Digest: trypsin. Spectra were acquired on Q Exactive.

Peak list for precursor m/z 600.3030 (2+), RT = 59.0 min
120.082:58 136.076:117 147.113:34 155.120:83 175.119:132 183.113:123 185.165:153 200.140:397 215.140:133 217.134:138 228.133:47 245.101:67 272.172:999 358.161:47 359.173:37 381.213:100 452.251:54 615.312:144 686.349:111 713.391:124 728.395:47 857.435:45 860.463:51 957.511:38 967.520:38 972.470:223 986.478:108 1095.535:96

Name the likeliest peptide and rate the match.
NLDELYASFK
Confidence: 99%

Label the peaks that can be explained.
120.08 = Imm-F, 136.08 = Imm-Y, 147.11 = y1, 200.14 = a2, 228.13 = b2, 358.16 = int LDE, 381.21 = y3, 452.25 = y4, 615.31 = y5, 728.40 = y6, 857.44 = y7, 972.47 = y8